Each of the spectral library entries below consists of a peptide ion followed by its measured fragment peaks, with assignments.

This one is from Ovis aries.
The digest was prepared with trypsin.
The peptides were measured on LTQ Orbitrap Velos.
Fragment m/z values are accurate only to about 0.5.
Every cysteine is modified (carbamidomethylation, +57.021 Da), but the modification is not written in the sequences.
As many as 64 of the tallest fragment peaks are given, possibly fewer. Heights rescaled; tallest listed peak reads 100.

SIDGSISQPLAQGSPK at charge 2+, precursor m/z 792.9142
272.2|11  301.1|12
345.2|32[a4+]  346.3|13
388.3|13[y4+]  424.1|25
432.2|11[a5+]  442.2|12[b5-H2O+]
464.1|15  516.4|14[y5+]
517.7|16  527.3|12
554.4|16  555.4|14
563.5|11[y11++]  577.3|14
579.4|15  580.4|12
587.4|11[y6+]  642.5|14[b7-H2O+]
646.5|11  660.4|10[b7+]
664.5|12  673.0|12
690.6|10  693.0|16[y14++]
721.6|22  728.2|14
734.5|22  739.7|12
744.3|13  747.5|11
748.5|12  750.7|13
752.7|38  756.0|16
757.6|11  758.7|11
760.1|13  761.5|12
764.8|12  765.8|12
797.5|61[y8+]  820.7|16
822.5|22  823.6|12
851.8|10  873.4|10
893.6|41  894.6|11
912.2|11  925.7|41[y9+]
926.6|11[y9+ M+1]  940.8|14
967.9|11  994.3|19
1006.7|30  1007.7|17
1012.6|100[y10+]  1029.3|10
1035.5|11  1044.6|17
1125.7|22[y11+]  1179.5|12
Reliability: 99%

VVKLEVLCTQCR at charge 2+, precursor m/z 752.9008
327.3|8[b3+]  335.2|4[y2+]
351.3|5  369.4|4
371.3|5  422.4|11[b4-H2O+]
430.4|5  440.4|30[b4+]
441.4|4[b4+ M+1]  463.3|11[y3+]
470.4|14  498.5|10
564.3|37[y4+]  565.4|9[y4+ M+1]
569.4|21[b5+]  583.4|17
584.5|5  597.5|4
612.9|5  615.5|4
640.6|5[a6+]  645.3|8
646.1|5  654.0|69[y10++]
668.5|40[b6+]  669.6|8[b6+ M+1]
682.5|4  700.2|5
707.2|12  709.5|6
710.6|5  717.0|4
718.4|5  722.1|6
724.4|100[y5+]  725.5|19[y5+ M+1]
781.6|25[b7+]  782.7|5[b7+ M+1]
815.2|5  818.5|6
819.6|7[y6-H2O+]  820.5|4[y6-H2O+ M+1]
837.5|96[y6+]  838.5|30[y6+ M+1]
844.6|5  886.4|4
904.0|6  913.0|11
917.0|6  936.6|80[y7+]
937.5|28[y7+ M+1]  941.7|13[b8+]
964.7|6  1047.5|10[y8-H2O+]
1048.8|4  1064.6|6
1065.6|77[y8+]  1066.6|41[y8+ M+1]
1170.9|4[b10+]  1178.7|56[y9+]
1179.8|20[y9+ M+1]  1294.0|4
1306.9|6  1307.8|6
Reliability: 99%

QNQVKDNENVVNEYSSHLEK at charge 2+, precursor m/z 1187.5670
354.1|22  425.3|11
453.2|19  470.3|11[b4+]
526.4|12[y4+]  613.4|11[y5+]
677.5|12  679.4|12
696.4|38[b6-NH3+]  697.5|13[b6-NH3+ M+1]
700.4|36[y6+]  863.4|44[y7+]
864.6|16  930.5|12
938.6|10[b8-H2O+]  939.6|15[b8-NH3+]
945.2|13  956.5|11[b8+]
961.6|13  992.6|22[y8+]
993.7|13[y8+ M+1]  1003.1|14
1042.4|18  1053.5|12
1059.1|13  1088.4|12
1089.7|22[y9-NH3+]  1098.0|14
1106.6|100[y9+]  1107.6|28[y9+ M+1]
1115.6|19  1134.5|12
1135.6|20  1152.6|36[b10-NH3+]
1153.9|17  1205.7|48[y10+]
1206.7|26[y10+ M+1]  1207.8|12
1234.8|11  1250.8|14[b11-H2O+]
1251.8|16[b11-NH3+]  1252.8|13[b11-NH3+ M+1]
1304.8|18[y11+]  1400.9|13[y12-H2O+]
1418.9|36[y12+]  1419.8|27[y12+ M+1]
1420.8|12  1494.1|14
1494.8|27[b13-NH3+]  1495.8|19[b13-NH3+ M+1]
1548.0|15[y13+]  1645.0|16[y14-NH3+]
1646.0|11[y14-NH3+ M+1]  1657.8|13[b14-NH3+]
1662.0|59[y14+]  1662.9|43[y14+ M+1]
1663.9|21  1760.0|13[y15-NH3+]
1777.0|32[y15+]  1778.0|23[y15+ M+1]
1778.9|16  1832.2|11
1905.1|11[y16+]  1906.0|12[y16+ M+1]
Reliability: 99%

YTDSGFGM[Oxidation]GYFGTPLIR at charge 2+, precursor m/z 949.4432
324.2|8  333.4|6
360.2|5  381.2|8
383.1|5  466.2|6
467.3|5[b4+]  494.3|11
498.5|45[y4+]  519.3|16
599.4|14[y5+]  634.4|7
638.6|7[y6-H2O+]  656.5|36[y6+]
745.5|5  763.4|10
785.5|7[y7-H2O+]  803.5|43[y7+]
811.6|8  857.3|9[b8-H2O+]
859.4|7  875.5|9[b8+]
879.7|6  892.9|6
896.4|6  905.6|8
907.8|6  908.6|7
913.4|11  914.7|6
917.8|9  966.7|8[y8+]
1023.7|44[y9+]  1031.3|6
1077.6|12[b10-H2O+]  1079.6|6
1095.6|9[b10+]  1099.2|6
1127.3|6  1163.0|5
1168.0|5  1170.8|6[y10+]
1176.0|100  1176.8|41
1191.8|5  1209.7|5[y11-H2O+]
1224.6|11[b11-H2O+]  1227.8|30[y11+]
1232.3|5  1233.2|5
1242.6|5[b11+]  1244.6|9
1261.3|11  1262.5|7
1279.8|6  1364.8|6
1375.0|12[y12+]  1382.7|15[b13-H2O+]
1400.6|20[b13+]  1431.9|8[y13+]
1633.9|7[y15+]  1652.5|5
1706.0|8  1724.0|11[b16+]
Reliability: 99%